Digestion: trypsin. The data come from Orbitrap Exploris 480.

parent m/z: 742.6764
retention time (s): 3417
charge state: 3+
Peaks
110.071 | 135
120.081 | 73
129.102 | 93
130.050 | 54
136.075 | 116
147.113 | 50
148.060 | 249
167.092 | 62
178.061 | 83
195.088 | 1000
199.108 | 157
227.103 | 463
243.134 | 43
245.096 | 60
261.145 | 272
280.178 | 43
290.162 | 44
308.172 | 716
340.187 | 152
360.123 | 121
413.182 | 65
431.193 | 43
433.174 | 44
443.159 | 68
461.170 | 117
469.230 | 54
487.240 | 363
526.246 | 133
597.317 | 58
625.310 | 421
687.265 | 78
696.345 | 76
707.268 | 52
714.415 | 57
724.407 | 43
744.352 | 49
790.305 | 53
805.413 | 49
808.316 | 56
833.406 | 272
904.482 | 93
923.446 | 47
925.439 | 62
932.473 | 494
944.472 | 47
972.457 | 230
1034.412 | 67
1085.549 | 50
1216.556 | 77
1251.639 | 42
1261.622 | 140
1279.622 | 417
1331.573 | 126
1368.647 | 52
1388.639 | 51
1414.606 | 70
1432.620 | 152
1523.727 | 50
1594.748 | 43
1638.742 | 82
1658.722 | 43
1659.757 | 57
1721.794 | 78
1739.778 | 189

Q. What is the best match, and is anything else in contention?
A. {"GHIPGAYHVPSYPM[Oxidation]DTPELE": "almost certain"}

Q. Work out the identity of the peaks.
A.
110.071  imm H
130.050  y1-H2O
136.075  imm Y
148.060  y1
167.092  a2
195.088  b2
199.108  internal TP
227.103  internal PE
243.134  y2-H2O
245.096  internal PM[Oxidation]
261.145  y2
280.178  a3
290.162  b3-H2O
308.172  b3
340.187  internal PEL
360.123  internal PM[Oxidation]D
461.170  internal PM[Oxidation]DT
469.230  y4-H2O
487.240  y4
625.310  internal PGAYHV
687.265  internal PM[Oxidation]DTPE
696.345  b7
707.268  internal PSYPM[Oxidation]D
805.413  a8
833.406  b8
904.482  a9
932.473  b9
1261.622  b12-H2O
1279.622  b12
1638.742  b15
1739.778  b16

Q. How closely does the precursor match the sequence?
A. The m/z should be 742.6772 in theory, so the error is -1.1 ppm.